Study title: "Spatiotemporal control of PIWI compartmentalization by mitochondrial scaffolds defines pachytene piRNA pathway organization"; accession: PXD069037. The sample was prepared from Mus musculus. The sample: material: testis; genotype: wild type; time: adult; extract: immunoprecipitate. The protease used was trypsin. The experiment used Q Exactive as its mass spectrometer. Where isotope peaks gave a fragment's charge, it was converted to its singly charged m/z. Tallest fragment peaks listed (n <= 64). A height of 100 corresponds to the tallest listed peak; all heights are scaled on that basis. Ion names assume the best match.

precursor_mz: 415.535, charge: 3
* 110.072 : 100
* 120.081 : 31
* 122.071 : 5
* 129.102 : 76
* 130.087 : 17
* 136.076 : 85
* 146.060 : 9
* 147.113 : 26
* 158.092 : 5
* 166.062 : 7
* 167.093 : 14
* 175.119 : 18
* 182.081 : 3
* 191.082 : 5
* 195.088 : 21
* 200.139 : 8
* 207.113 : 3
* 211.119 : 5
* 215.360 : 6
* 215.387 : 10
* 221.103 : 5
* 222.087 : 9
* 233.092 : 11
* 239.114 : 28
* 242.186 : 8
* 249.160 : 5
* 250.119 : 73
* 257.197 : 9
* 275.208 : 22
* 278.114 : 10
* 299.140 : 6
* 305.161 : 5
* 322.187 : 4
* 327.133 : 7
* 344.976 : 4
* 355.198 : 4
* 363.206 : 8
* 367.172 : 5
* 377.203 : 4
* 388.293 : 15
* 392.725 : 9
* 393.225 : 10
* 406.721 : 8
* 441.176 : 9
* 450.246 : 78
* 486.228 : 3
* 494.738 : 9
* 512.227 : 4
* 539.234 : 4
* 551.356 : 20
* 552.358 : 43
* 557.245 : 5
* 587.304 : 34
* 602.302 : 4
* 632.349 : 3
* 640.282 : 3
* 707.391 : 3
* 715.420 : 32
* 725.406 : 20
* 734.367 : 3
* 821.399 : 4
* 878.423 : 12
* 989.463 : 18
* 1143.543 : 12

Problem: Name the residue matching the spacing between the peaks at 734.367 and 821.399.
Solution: The match is serine (S): gap 87.032, residue mass 87.032.

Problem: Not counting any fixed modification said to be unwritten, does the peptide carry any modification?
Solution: Nope.

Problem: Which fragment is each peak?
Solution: 175.119 (y1), 322.187 (y2), 393.225 (y3), 450.246 (y4), 587.304 (y5), 734.367 (y6), 821.399 (y7), 878.423 (y8), 1143.543 (y10), 239.114 (b2), 367.172 (b3), 158.092 (y1-NH3), 305.161 (y2-NH3), 989.463 (y9-NH3), 494.738 (y9-H2O 2+), 221.103 (b2-H2O), 640.282 (b6-H2O), 211.119 (a2), 110.072 (imm H), 120.081 (imm F)

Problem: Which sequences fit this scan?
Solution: THQGSFHGAFR 0.99

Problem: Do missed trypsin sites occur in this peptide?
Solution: Missed cleavages: none.